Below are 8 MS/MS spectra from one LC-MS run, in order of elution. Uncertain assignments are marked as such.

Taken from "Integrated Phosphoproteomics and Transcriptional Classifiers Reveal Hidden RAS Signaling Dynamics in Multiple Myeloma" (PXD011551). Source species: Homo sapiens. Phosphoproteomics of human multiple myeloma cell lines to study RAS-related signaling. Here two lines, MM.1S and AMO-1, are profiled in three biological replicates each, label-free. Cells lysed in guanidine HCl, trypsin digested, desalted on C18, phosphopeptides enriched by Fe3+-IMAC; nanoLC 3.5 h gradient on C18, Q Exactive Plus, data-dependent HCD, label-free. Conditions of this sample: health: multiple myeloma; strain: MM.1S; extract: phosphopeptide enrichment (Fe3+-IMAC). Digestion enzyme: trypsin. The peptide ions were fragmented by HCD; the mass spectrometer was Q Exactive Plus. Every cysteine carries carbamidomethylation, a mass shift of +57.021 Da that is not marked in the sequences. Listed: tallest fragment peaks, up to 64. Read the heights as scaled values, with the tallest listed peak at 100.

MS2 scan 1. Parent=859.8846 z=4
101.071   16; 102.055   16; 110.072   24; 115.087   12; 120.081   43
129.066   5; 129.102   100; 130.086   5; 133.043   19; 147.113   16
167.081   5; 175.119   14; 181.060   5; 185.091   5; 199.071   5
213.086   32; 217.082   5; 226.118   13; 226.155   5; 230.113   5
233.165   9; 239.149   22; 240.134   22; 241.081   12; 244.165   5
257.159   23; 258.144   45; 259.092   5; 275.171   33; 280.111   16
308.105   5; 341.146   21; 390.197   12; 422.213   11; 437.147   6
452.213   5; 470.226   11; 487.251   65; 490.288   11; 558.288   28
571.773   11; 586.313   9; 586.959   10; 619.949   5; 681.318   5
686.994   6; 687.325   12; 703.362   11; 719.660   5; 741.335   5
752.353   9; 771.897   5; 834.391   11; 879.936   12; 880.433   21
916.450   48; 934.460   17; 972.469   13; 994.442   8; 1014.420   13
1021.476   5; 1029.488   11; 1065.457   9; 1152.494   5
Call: FLS(ph)RSVEDVRPHHTDANNQSACFEAPDQK with an M+1 precursor (prob. 0.55) / FLSRS(ph)VEDVRPHHTDANNQSACFEAPDQK with an M+1 precursor (prob. 0.40)
The doubt is over which residue is modified.
Protein: Protein PRRC2C (PRRC2C, Q9Y520)
Annotated peaks for the leading candidate: [(129.10, "y1-18"), (487.25, "y4"), (916.45, "b8-98"), (258.14, "y2-17"), (120.08, "imm(F)"), (275.17, "y2"), (213.09, "int. PD"), (558.29, "y5"), (110.07, "imm(H)"), (257.16, "y2-18"), (341.15, "int. PDQ"), (880.43, "b15-98^2+ isotope"), (133.04, "imm(C(cam))"), (101.07, "imm(Q)"), (280.11, "int. CF-28"), (147.11, "y1"), (102.06, "imm(E)"), (1014.42, "b8"), (972.47, "b17-98^2+"), (687.33, "y6"), (879.94, "b15-98^2+"), (390.20, "y3"), (490.29, "int. VRPH"), (1029.49, "b18-98^2+"), (834.39, "y7"), (703.36, "b12-98^2+"), (470.23, "y4-17"), (233.17, "a2"), (1065.46, "y9"), (586.31, "b10-98^2+"), (752.35, "b12^2+"), (994.44, "y8"), (437.15, "int. CFE"), (217.08, "int. TD"), (771.90, "b13-98^2+"), (1152.49, "y10"), (681.32, "b17^3+"), (185.09, "int. PD-28"), (199.07, "int. TD-18"), (1021.48, "b17^2+"), (130.09, "y1-17"), (308.11, "int. CF")]

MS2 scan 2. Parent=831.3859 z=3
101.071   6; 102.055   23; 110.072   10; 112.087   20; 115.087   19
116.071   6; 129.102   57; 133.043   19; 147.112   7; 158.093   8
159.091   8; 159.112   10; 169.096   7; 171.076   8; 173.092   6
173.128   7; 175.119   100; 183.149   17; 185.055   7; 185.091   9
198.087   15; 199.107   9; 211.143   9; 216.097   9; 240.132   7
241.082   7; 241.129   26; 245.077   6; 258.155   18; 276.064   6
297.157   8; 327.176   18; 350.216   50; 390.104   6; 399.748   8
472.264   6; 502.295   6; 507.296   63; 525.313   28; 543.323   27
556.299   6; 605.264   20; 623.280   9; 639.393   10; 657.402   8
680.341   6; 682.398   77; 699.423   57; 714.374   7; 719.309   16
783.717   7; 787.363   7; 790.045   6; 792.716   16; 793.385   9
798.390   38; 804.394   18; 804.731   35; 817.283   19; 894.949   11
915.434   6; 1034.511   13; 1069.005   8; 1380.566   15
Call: TRS(ph)YDNLTTACDNTVPLASRR with an M+1 precursor (prob. 0.90)
Calculated monoisotopic mass: 2490.1323 Da; Protein: Phosphatidylinositol-3,5-bisphosphate 3-phosphatase MTMR3 (MTMR3, Q13615)
Annotated peaks: [(175.12, "y1"), (682.40, "y6-17"), (507.30, "y9^2+"), (699.42, "y6"), (350.22, "y6^2+"), (798.39, "precursor-98^3+"), (525.31, "int. PLASR"), (241.13, "b2-17"), (112.09, "imm(R-17)"), (605.26, "b5-98"), (133.04, "imm(C(cam))"), (817.28, "b6"), (327.18, "b3-98"), (258.16, "b2"), (183.15, "int. PL-28"), (719.31, "b6-98"), (1380.57, "b12-98"), (198.09, "int. NT-18"), (894.95, "y16^2+"), (216.10, "int. NT"), (211.14, "int. PL"), (158.09, "y1-17"), (399.75, "y7^2+"), (556.30, "y10-17^2+"), (680.34, "y12^2+"), (276.06, "int. CD"), (472.26, "y4-17"), (173.09, "int. TA"), (390.10, "int. CDN")]

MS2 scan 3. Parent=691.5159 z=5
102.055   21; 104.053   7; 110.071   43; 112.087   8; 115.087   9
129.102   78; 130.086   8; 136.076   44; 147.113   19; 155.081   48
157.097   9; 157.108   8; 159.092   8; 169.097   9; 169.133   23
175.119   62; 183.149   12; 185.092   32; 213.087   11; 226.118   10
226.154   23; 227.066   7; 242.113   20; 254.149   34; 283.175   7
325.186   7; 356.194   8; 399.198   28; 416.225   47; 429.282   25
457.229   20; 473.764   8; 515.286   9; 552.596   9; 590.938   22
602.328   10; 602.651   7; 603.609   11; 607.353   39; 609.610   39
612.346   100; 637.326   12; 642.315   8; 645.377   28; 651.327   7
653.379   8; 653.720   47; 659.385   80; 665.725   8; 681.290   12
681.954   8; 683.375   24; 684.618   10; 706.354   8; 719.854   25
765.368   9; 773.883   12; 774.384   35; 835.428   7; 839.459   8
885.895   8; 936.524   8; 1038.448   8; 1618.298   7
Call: RGGHHRPDSSTLHTDDGY(ph)MPMSPGVAPVPSGR with an M+2 precursor (prob. 0.55) / RGGHHRPDSSTLHTDDGYMPMS(ph)PGVAPVPSGR with an M+2 precursor (prob. 0.25) / RGGHHRPDSSTLHT(ph)DDGYMPMSPGVAPVPSGR with an M+2 precursor (prob. 0.05)
The doubt is over which residue is modified.
Protein: Insulin receptor substrate 1 (IRS1, P35568)
Annotated peaks for the leading candidate: [(612.35, "y6"), (175.12, "y1"), (416.23, "y4"), (136.08, "imm(Y)"), (110.07, "imm(H)"), (609.61, "b17^3+"), (254.15, "int. PGV"), (399.20, "y4-17"), (719.85, "b13^2+"), (683.38, "y7"), (242.11, "int. SPG"), (457.23, "b8^2+"), (515.29, "y5"), (157.11, "y1-18"), (936.52, "y10"), (112.09, "imm(R-17)"), (839.46, "y9"), (642.32, "b12-18^2+"), (651.33, "b12^2+"), (104.05, "imm(M)"), (325.19, "int. PGVA")]

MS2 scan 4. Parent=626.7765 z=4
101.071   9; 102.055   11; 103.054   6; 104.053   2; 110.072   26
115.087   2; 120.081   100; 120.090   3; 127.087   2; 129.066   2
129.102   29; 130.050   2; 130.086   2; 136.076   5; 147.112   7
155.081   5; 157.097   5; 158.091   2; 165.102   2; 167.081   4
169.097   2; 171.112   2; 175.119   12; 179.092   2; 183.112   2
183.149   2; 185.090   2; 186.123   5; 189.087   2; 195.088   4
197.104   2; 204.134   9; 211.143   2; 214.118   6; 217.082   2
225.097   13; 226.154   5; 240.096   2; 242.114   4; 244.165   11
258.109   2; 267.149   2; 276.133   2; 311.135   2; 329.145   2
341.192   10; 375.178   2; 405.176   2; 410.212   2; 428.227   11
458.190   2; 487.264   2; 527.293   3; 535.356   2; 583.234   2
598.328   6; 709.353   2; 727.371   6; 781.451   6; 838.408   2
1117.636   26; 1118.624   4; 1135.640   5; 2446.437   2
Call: VNSN(deam)GKES(ph)PGSSEFFQEAVSHGK with an M+1 precursor (prob. 0.80)
Annotated peaks: [(120.08, "imm(F)"), (129.10, "y1-18"), (110.07, "imm(H)"), (225.10, "int. SH"), (428.23, "y4"), (102.06, "imm(E)"), (341.19, "y3"), (101.07, "imm(Q)"), (204.13, "y2"), (147.11, "y1"), (727.37, "y7"), (214.12, "b2"), (598.33, "y6"), (186.12, "a2"), (155.08, "int. PG"), (195.09, "int. HG"), (242.11, "int. PGS"), (527.29, "y5"), (217.08, "int. SE"), (838.41, "y8-17"), (130.09, "y1-17"), (171.11, "int. AV"), (258.11, "int. QE"), (127.09, "int. PG-28"), (405.18, "int. FQE"), (276.13, "int. FQ"), (410.21, "y4-18"), (240.10, "int. QE-18"), (189.09, "int. SE-28"), (458.19, "int. PGSSE"), (311.14, "int. QEA-18"), (197.10, "int. SH-28"), (329.15, "int. QEA")]

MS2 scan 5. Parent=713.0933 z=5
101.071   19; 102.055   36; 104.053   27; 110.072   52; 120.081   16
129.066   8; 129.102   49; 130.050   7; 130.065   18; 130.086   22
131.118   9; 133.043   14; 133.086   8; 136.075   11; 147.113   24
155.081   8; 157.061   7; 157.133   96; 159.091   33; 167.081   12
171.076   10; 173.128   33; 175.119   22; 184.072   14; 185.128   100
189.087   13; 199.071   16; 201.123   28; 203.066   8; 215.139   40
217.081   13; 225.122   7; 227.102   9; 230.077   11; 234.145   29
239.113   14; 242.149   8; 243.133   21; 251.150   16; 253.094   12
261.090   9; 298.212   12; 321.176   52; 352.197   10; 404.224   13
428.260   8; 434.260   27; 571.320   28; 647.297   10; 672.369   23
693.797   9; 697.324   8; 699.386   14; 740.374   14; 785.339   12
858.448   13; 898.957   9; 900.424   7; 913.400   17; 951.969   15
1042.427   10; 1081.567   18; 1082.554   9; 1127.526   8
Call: IALESEGRPEEQMESDNCS(ph)GGDDDWTHLSSK with an M+2 precursor (prob. 0.80) / IALESEGRPEEQMES(ph)DNCSGGDDDWTHLSSK with an M+2 precursor (prob. 0.10)
The doubt is over which residue is modified.
Protein: Sequestosome-1 (SQSTM1, Q13501)
Annotated peaks for the leading candidate: [(185.13, "b2"), (157.13, "a2"), (110.07, "imm(H)"), (321.18, "y3"), (129.10, "y1-18"), (215.14, "int. LE-28"), (102.06, "imm(E)"), (159.09, "imm(W)"), (173.13, "int. LS-28"), (234.15, "y2"), (201.12, "int. LS"), (571.32, "y5"), (104.05, "imm(M)"), (434.26, "y4"), (147.11, "y1"), (672.37, "y6"), (130.09, "y1-17"), (243.13, "int. LE"), (101.07, "imm(Q)"), (251.15, "int. HL"), (199.07, "int. ES-18"), (133.04, "imm(C(cam))"), (239.11, "int. TH"), (217.08, "int. ES"), (189.09, "int. ES-28"), (858.45, "y7"), (298.21, "b3"), (230.08, "int. DN"), (352.20, "int. THL"), (1082.55, "b10"), (693.80, "y13-98^2+"), (261.09, "int. ME"), (227.10, "int. PE"), (203.07, "int. SD"), (225.12, "int. LE-18")]

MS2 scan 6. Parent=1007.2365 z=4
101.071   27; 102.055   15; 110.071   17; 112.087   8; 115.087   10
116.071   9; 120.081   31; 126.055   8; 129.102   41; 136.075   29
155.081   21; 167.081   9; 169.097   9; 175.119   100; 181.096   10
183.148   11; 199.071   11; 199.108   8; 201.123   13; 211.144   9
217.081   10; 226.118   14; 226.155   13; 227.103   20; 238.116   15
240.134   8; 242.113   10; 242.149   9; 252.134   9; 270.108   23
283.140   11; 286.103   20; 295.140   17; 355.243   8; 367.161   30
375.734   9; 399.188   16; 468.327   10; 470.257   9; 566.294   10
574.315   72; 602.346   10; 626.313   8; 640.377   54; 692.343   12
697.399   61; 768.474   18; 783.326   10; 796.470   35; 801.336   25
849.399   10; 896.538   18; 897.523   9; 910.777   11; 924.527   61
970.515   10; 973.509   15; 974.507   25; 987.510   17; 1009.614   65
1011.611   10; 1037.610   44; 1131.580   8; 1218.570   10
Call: RVVLGDGVQLPPGDYSTT(ph)PGGTLFSTT(ph)PGGTRIIYDR with an M+2 precursor (prob. 0.10) / RVVLGDGVQLPPGDYS(ph)TT(ph)PGGTLFSTTPGGTRIIYDR with an M+2 precursor (prob. 0.10) / RVVLGDGVQLPPGDYSTT(ph)PGGTLFS(ph)TTPGGTRIIYDR with an M+2 precursor (prob. 0.05) / RVVLGDGVQLPPGDYS(ph)TTPGGTLFSTT(ph)PGGTRIIYDR with an M+2 precursor (prob. 0.05)
The doubt is over which residue is modified.
Annotated peaks for the leading candidate: [(175.12, "y1"), (574.32, "y10^2+"), (1009.61, "a10"), (924.53, "b9"), (697.40, "b7"), (640.38, "b6"), (1037.61, "b10"), (796.47, "b8"), (120.08, "b2-17^2+"), (367.16, "int. PPGD"), (136.08, "imm(Y)"), (101.07, "imm(Q)"), (270.11, "int. PGD"), (155.08, "int. PG"), (768.47, "a8"), (226.16, "b4-17^2+"), (183.15, "int. LP-28"), (566.29, "y4"), (468.33, "b4"), (252.13, "int. PPG"), (242.15, "int. QL"), (211.14, "int. LP"), (112.09, "imm(R-17)"), (355.24, "b3")]

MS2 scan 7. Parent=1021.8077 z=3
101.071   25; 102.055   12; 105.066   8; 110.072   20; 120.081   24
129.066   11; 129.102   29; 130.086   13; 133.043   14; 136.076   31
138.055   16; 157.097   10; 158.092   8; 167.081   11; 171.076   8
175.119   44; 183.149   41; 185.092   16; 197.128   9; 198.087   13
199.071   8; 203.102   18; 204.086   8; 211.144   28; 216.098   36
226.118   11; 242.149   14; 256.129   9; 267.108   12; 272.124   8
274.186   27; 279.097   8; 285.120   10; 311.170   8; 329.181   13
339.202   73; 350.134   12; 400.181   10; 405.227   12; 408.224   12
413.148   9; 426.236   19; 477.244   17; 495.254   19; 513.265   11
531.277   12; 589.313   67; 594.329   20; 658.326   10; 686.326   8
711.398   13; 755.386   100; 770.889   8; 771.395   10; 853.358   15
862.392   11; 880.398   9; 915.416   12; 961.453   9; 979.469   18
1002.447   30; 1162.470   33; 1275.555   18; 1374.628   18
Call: TTSQLYDAVPIQSSVVLCSCPS(ph)PSMVR with an M+1 precursor (prob. 0.99)
Calculated monoisotopic mass: 3061.3960 Da; Protein: 3-phosphoinositide-dependent protein kinase 1 (PDPK1, O15530)
Annotated peaks: [(755.39, "y7-98"), (339.20, "int. PIQ"), (589.31, "y5"), (175.12, "y1"), (183.15, "int. PI-28"), (216.10, "int. SQ"), (1162.47, "y10-98"), (136.08, "imm(Y)"), (1002.45, "y9-98"), (211.14, "int. PI"), (274.19, "y2"), (101.07, "imm(Q)"), (426.24, "int. PIQS"), (203.10, "b2"), (979.47, "b9"), (1275.56, "y11-98"), (1374.63, "y12-98"), (185.09, "b2-18"), (853.36, "y7"), (242.15, "int. QL"), (133.04, "imm(C(cam))"), (198.09, "int. SQ-18"), (329.18, "int. SQL"), (405.23, "y3"), (915.42, "y8-98"), (531.28, "b5"), (350.13, "int. YDA"), (862.39, "b8-18"), (513.27, "b5-18"), (658.33, "y6-98"), (400.18, "b4-18"), (197.13, "int. VP"), (961.45, "b9-18"), (880.40, "b8"), (272.12, "b3-18"), (279.10, "int. YD"), (311.17, "int. SQL-18"), (158.09, "y1-17")]

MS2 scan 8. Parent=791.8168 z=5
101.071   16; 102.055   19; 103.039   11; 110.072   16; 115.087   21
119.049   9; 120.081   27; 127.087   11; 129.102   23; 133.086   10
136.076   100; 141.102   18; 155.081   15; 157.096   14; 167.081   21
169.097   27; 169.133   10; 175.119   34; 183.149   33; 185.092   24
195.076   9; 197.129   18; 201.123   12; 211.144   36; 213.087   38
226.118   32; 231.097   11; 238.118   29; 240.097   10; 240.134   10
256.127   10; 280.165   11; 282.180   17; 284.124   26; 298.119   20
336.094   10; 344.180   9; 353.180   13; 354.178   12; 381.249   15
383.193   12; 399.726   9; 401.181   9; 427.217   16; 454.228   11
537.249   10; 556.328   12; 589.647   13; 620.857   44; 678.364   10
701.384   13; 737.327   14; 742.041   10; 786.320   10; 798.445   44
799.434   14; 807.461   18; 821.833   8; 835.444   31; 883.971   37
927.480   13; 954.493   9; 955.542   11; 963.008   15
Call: VPLAPITDPQQLQLS(ph)PLKGLSLVDKENT(ph)PPALSGTR with an M+1 precursor (prob. 0.35) / VPLAPITDPQQLQLS(ph)PLKGLS(ph)LVDKENTPPALSGTR with an M+1 precursor (prob. 0.15)
The doubt is over which residue is modified.
Annotated peaks for the leading candidate: [(798.45, "y8"), (175.12, "y1"), (102.06, "imm(E)"), (197.13, "b2"), (807.46, "b8"), (101.07, "imm(Q)"), (381.25, "b4"), (169.13, "a2"), (399.73, "y8^2+")]